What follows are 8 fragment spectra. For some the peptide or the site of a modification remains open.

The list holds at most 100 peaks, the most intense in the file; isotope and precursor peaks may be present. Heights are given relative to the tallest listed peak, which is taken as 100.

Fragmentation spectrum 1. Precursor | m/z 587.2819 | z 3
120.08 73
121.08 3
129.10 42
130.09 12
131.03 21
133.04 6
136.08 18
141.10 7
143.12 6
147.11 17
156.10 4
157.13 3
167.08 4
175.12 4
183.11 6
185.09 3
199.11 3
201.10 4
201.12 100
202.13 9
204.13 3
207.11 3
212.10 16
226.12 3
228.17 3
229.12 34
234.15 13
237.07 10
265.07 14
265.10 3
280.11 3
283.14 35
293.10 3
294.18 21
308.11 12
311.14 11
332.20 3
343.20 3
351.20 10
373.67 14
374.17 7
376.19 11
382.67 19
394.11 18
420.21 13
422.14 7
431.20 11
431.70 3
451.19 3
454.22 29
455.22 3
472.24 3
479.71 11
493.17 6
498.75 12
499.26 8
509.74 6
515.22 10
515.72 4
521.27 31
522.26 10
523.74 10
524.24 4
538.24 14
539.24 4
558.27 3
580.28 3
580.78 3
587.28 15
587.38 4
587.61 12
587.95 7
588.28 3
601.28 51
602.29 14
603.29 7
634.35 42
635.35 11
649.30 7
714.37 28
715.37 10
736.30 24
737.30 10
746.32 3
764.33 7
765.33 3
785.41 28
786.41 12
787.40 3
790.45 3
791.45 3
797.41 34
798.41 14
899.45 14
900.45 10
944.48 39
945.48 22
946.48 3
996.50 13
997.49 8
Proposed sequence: M(+15.99)YE(-18.01)VKDPNAIFC(+57.02)FK [more likely than not, 80%]
Measured neutral mass: 1758.824 Da
Identified fragments:
147.11  y1 +K
294.18  y2 +F
454.22  y3 +C(+57.02)
601.28  y4 +F
714.37  y5 +I
785.41  y6 +A
899.45  y7 +N
996.50  y8 +P
498.75  y8++
422.14  b3 +M(+15.99)YE(-18.01)
649.30  b5 +VK
764.33  b6 +D
382.67  b6++
431.20  b7++ +P
523.74  b9++ +NA
580.28  b10++ +I
129.10  y1-H2O
130.09  y1-NH3
293.10  b2-H2O
746.32  b6-H2O
373.67  b6-H2O++
479.71  b8-NH3++
515.22  b9-NH3++
587.28  precursor+++
332.20  int. AIF
343.20  int. VKD
120.08  Imm-F
133.04  Imm-C(cam)
136.08  Imm-Y
121.08  Imm-F 13C
374.17  b6-H2O++ 13C
455.22  y3 13C
499.26  y8++ 13C
515.72  b9-NH3++ 13C
524.24  b9++ 13C
580.78  b10++ 13C
587.61  precursor+++ 13C
587.95  precursor+++ 13C2
602.29  y4 13C
603.29  y4 13C2
715.37  y5 13C
765.33  b6 13C
786.41  y6 13C
900.45  y7 13C

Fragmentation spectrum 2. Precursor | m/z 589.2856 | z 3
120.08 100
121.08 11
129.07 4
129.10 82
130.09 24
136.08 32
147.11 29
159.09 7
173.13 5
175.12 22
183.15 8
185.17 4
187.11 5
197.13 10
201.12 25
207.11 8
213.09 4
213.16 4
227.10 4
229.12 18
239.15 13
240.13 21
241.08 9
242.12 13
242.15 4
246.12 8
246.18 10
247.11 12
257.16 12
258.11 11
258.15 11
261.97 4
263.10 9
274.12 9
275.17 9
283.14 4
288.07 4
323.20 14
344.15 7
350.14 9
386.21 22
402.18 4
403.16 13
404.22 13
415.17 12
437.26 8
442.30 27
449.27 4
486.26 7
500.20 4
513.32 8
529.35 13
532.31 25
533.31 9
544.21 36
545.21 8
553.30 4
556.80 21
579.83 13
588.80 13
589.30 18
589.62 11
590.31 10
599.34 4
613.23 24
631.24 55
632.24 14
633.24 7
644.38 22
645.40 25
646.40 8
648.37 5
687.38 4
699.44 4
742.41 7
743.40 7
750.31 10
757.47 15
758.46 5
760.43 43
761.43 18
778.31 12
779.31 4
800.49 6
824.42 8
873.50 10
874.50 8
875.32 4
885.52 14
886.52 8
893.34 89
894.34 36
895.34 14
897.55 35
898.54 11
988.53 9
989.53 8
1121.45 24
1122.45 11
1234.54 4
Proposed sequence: M(+15.99)E(-18.01)GVESFDIDIKEQK [about even, 60%]; alternatively M(+15.99)EGVE(-18.01)SFDIDIKEQK [less likely, 15%]; alternatively M(+15.99)EGVES(-18.01)FDIDIKEQK [less likely, 10%]
Localization is not certain.
Measured neutral mass: 1764.835 Da
Identified fragments (best match):
147.11  y1 +K
275.17  y2 +Q
404.22  y3 +E
532.31  y4 +K
645.40  y5 +I
323.20  y5++
760.43  y6 +D
873.50  y7 +I
437.26  y7++
988.53  y8 +D
415.17  b4
544.21  b5 +E
631.24  b6 +S
778.31  b7 +F
893.34  b8 +D
1121.45  b10 +ID
1234.54  b11 +I
129.10  y1-H2O
130.09  y1-NH3
257.16  y2-H2O
258.15  y2-NH3
386.21  y3-H2O
742.41  y6-H2O
743.40  y6-NH3
486.26  y8-NH3++
613.23  b6-H2O
875.32  b8-H2O
750.31  a7
201.12  int. VE-CO
229.12  int. VE
258.11  int. EQ
263.10  int. FD
344.15  int. DID
350.14  int. SFD
120.08  Imm-F
121.08  Imm-F 13C
545.21  b5 13C
632.24  b6 13C
633.24  b6 13C2
646.40  y5 13C
761.43  y6 13C
779.31  b7 13C
874.50  y7 13C
894.34  b8 13C
895.34  b8 13C2
989.53  y8 13C
1122.45  b10 13C

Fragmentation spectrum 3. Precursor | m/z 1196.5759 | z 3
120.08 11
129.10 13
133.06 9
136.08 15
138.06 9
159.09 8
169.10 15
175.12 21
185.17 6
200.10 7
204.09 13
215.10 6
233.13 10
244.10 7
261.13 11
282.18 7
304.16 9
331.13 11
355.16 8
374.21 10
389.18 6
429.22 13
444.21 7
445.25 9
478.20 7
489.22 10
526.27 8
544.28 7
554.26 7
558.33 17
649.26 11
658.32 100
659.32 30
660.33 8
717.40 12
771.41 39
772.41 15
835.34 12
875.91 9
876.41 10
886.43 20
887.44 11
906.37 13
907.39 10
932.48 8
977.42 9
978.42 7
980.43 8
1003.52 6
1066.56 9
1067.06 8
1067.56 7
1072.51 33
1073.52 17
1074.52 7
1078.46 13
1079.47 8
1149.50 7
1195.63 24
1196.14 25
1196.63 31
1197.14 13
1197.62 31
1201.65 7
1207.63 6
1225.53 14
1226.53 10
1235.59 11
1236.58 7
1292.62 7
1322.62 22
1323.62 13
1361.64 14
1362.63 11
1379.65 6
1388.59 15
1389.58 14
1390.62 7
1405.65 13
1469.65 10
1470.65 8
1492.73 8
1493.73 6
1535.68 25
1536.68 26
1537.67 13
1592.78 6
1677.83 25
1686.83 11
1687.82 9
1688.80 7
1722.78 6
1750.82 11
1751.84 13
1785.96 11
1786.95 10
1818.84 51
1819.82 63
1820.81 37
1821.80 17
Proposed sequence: IPYIAPSFGGC(+57.02)ESIVDQPAIM(+15.99)SYWDLPQEER with an M+3 precursor [almost certain, 99%]
Formula: C161H238N38O51S2; Measured neutral mass: 3586.706 Da (M+3 peak); Order not shown by the fragments: I1-Y3, I4-A5, P6-G10, C11-E12, V15-Q17, P18-I20, P27-E29
Identified fragments:
175.12  y1 +R
304.16  y2 +E
658.32  y5 +PQE
771.41  y6 +L
886.43  y7 +D
1072.51  y8 +W
1235.59  y9 +Y
1322.62  y10 +S
1469.65  y11 +M(+15.99)
1750.82  y14 +PAI
875.91  y14++
374.21  b3 +IPY
558.33  b5 +IA
1003.52  b10
1292.62  b12 +C(+57.02)E
1379.65  b13 +S
1492.73  b14 +I
1405.65  y11-CH4SO
1686.83  y14-CH4SO
1361.64  b13-H2O
1688.80  b16-H2O
282.18  int. IAP
355.16  int. PQE
389.18  int. PSFG
429.22  int. PAIM(+15.99)
445.25  int. PYIA
120.08  Imm-F
136.08  Imm-Y
159.09  Imm-W
659.32  y5 13C
660.33  y5 13C2
772.41  y6 13C
876.41  y14++ 13C
887.44  y7 13C
1073.52  y8 13C
1074.52  y8 13C2
1323.62  y10 13C
1470.65  y11 13C
1493.73  b14 13C
1751.84  y14 13C

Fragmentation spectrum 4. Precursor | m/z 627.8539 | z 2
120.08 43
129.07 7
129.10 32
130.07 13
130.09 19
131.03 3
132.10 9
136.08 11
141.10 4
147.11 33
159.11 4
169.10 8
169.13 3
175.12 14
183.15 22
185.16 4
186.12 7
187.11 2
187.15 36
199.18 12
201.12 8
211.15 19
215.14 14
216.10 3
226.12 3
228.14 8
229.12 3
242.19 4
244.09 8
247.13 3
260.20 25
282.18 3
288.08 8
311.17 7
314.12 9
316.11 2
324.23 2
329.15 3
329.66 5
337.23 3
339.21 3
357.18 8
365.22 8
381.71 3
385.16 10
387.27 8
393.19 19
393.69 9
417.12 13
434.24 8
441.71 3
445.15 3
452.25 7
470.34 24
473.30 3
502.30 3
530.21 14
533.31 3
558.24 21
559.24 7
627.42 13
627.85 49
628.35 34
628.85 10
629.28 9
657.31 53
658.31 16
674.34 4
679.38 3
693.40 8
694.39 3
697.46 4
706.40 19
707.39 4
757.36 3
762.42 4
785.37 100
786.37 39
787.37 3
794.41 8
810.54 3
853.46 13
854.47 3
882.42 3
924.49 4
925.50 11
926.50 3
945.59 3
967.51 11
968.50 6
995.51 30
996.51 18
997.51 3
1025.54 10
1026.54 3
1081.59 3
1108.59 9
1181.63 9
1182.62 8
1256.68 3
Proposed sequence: M(+15.99)WE(-18.01)LVQPLLK [more likely than not, 80%]; alternatively MW(+15.99)E(-18.01)LVQPLLK [less likely, 5%]
Localization is not certain.
Measured neutral mass: 1253.693 Da
Identified fragments (best match):
147.11  y1 +K
260.20  y2 +L
470.34  y4 +PL
697.46  y6 +VQ
810.54  y7 +L
445.15  b3 +M(+15.99)WE(-18.01)
558.24  b4 +L
657.31  b5 +V
785.37  b6 +Q
882.42  b7 +P
995.51  b8 +L
1108.59  b9 +L
129.10  y1-H2O
130.09  y1-NH3
242.19  y2-H2O
316.11  b2-H2O
967.51  a8
627.85  precursor++
324.23  int. PLL
339.21  int. QPL
452.25  int. E(-18.01)LVQ
559.24  b4 13C
786.37  b6 13C
787.37  b6 13C2
996.51  b8 13C
997.51  b8 13C2

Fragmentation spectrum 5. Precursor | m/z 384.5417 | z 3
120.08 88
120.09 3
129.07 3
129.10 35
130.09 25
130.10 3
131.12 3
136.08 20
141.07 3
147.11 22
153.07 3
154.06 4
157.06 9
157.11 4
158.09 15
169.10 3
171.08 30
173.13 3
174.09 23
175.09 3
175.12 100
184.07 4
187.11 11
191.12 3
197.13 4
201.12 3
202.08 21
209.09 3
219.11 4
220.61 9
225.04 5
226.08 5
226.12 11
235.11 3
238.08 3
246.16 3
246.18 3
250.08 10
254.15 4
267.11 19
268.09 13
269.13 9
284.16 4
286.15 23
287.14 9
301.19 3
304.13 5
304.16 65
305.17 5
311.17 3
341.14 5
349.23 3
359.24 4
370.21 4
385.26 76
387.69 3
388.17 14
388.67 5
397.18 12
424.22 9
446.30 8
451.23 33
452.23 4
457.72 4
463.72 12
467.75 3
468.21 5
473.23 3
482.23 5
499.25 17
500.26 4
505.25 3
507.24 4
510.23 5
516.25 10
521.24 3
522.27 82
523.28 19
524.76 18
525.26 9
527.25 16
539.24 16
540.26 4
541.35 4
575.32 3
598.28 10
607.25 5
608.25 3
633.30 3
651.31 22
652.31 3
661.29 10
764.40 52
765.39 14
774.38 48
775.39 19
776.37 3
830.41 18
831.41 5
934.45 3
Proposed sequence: KN(-17.03)DEHVSLVK [less likely, 35%]
Measured neutral mass: 1150.603 Da
Identified fragments:
147.11  y1 +K
246.18  y2 +V
446.30  y4 +SL
226.12  b2 +KN(-17.03)
341.14  b3 +D
171.08  b3++
607.25  b5 +EH
304.13  b5++
397.18  b7++ +VS
129.10  y1-H2O
130.09  y1-NH3
209.09  b2-NH3
388.17  b7-H2O++
388.67  b7-H2O++ 13C
608.25  b5 13C

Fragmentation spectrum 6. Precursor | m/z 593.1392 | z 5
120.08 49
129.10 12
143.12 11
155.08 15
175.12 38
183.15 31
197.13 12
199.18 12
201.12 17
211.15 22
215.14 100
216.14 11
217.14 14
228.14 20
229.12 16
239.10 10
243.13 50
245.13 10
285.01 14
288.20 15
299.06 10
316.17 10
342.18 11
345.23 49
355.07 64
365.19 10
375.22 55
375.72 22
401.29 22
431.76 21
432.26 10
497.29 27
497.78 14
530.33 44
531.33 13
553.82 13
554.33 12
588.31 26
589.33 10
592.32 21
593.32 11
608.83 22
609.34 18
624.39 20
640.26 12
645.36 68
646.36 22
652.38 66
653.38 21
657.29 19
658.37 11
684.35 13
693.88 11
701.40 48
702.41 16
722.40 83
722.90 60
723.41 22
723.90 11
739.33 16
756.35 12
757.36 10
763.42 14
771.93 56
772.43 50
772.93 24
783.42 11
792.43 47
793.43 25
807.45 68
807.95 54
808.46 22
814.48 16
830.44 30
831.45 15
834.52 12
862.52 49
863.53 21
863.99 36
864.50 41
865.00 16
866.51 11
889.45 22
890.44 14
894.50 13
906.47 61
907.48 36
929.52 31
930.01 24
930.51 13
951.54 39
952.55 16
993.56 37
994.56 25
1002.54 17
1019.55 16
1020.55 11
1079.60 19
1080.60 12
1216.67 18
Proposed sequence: LEPTRPSIPIMLAVGAVHQHLIQN(+0.98)GLR [almost certain, 99%]
Formula: C132H221N39O36S; Measured neutral mass: 2960.660 Da; Order not shown by the fragments: L1-E2, P3-I8, P9-I10, Q23-N24
Identified fragments:
175.12  y1 +R
288.20  y2 +L
345.23  y3 +G
588.31  y5 +QN(+0.98)
701.40  y6 +I
814.48  y7 +L
951.54  y8 +H
1079.60  y9 +Q
1216.67  y10 +H
608.83  y10++
658.37  y11++ +V
693.88  y12++ +A
722.40  y13++ +G
771.93  y14++ +V
807.45  y15++ +A
863.99  y16++ +L
929.52  y17++ +M
243.13  b2 +LE
894.50  b8
763.42  b7-H2O
215.14  a2
228.14  int. AVG
316.17  int. MLA
342.18  int. PIM
365.19  int. VHQ
652.38  int. PTRPSI
216.14  a2 13C
609.34  y10++ 13C
653.38  int. PTRPSI 13C
702.41  y6 13C
722.90  y13++ 13C
723.41  y13++ 13C2
772.43  y14++ 13C
772.93  y14++ 13C2
807.95  y15++ 13C
808.46  y15++ 13C2
864.50  y16++ 13C
865.00  y16++ 13C2
930.01  y17++ 13C
930.51  y17++ 13C2
952.55  y8 13C
1080.60  y9 13C

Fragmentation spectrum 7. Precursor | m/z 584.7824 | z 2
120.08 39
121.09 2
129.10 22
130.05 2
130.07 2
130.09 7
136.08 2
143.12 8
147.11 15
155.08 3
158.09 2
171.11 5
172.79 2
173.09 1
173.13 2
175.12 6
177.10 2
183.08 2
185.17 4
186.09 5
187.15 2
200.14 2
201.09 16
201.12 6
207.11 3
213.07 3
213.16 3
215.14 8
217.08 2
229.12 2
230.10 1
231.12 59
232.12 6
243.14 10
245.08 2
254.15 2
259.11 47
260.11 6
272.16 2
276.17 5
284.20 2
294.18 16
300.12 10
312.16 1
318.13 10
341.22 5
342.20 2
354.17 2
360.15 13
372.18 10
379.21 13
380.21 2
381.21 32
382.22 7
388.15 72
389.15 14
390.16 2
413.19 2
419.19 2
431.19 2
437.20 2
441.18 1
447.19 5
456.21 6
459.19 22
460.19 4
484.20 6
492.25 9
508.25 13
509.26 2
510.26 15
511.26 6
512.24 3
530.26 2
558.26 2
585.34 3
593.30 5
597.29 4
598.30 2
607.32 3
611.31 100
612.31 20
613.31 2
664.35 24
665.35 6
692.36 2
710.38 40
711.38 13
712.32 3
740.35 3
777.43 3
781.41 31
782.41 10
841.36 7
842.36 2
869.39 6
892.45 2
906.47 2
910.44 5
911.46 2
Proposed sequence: (-18.01)-EFEAVTESFK [more likely than not, 75%]
Measured neutral mass: 1167.550 Da
Identified fragments:
147.11  y1 +K
294.18  y2 +F
381.21  y3 +S
510.26  y4 +E
611.31  y5 +T
710.38  y6 +V
781.41  y7 +A
910.44  y8 +E
259.11  b2 +(-18.01)-EF
388.15  b3 +E
459.19  b4 +A
558.26  b5 +V
129.10  y1-H2O
130.09  y1-NH3
276.17  y2-H2O
492.25  y4-H2O
593.30  y5-H2O
692.36  y6-H2O
892.45  y8-H2O
441.18  b4-H2O
231.12  a2
360.15  a3
431.19  a4
143.12  int. AV-CO
171.11  int. AV
173.09  int. EA-CO
173.13  int. VT-CO
183.08  int. EA-H2O
201.09  int. EA
201.12  int. VT
217.08  int. ES
254.15  int. AVT-H2O
272.16  int. AVT
300.12  int. TES-H2O
318.13  int. TES
120.08  Imm-F
121.09  Imm-F 13C
232.12  a2 13C
260.11  b2 13C
382.22  y3 13C
389.15  b3 13C
390.16  b3 13C2
460.19  b4 13C
612.31  y5 13C
613.31  y5 13C2
711.38  y6 13C
782.41  y7 13C

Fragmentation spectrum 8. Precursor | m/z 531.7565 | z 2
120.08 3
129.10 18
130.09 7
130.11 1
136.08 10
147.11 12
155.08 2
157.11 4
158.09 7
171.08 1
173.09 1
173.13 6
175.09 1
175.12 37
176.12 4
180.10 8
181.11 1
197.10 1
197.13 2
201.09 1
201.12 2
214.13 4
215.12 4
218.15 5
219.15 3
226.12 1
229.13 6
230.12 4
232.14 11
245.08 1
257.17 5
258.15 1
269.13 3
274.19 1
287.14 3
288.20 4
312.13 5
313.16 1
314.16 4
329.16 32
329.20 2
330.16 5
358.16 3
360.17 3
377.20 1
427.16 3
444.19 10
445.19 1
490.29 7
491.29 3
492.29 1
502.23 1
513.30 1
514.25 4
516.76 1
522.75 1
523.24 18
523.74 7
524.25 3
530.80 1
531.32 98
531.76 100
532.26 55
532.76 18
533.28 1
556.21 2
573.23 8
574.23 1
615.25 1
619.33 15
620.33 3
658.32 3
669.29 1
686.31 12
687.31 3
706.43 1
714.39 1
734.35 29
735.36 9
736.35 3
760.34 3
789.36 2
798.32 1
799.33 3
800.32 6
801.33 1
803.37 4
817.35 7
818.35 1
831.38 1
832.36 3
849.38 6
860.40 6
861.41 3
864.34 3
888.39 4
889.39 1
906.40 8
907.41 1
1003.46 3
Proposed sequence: RGN(+0.98)DEIMAR [almost certain, 99%]
Formula: C41H71N15O16S; Measured neutral mass: 1061.498 Da; Order not shown by the fragments: none
Identified fragments:
175.12  y1 +R
377.20  y3 +MA
490.29  y4 +I
619.33  y5 +E
734.35  y6 +D
849.38  y7 +N(+0.98)
906.40  y8 +G
214.13  b2 +RG
329.16  b3 +N(+0.98)
444.19  b4 +D
573.23  b5 +E
686.31  b6 +I
817.35  b7 +M
888.39  b8 +A
157.11  y1-H2O
158.09  y1-NH3
229.13  y2-NH3
360.17  y3-NH3
831.38  y7-H2O
832.36  y7-NH3
197.10  b2-NH3
312.13  b3-NH3
427.16  b4-NH3
556.21  b5-NH3
669.29  b6-NH3
800.32  b7-NH3
658.32  a6
789.36  a7
860.40  a8
522.75  precursor-H2O++
523.24  precursor-NH3++
531.76  precursor++
245.08  int. DE
358.16  int. DEI
176.12  y1 13C
330.16  b3 13C
445.19  b4 13C
491.29  y4 13C
492.29  y4 13C2
523.74  precursor-NH3++ 13C
524.25  precursor-NH3++ 13C2
532.26  precursor++ 13C
532.76  precursor++ 13C2
574.23  b5 13C
620.33  y5 13C
687.31  b6 13C
735.36  y6 13C
801.33  b7-NH3 13C
818.35  b7 13C
861.41  a8 13C
889.39  b8 13C
907.41  y8 13C

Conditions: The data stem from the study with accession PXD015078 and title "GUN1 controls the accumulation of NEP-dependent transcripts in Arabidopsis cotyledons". Species sampled: Arabidopsis thaliana. For digestion, trypsin was used. Data were collected on Q Exactive.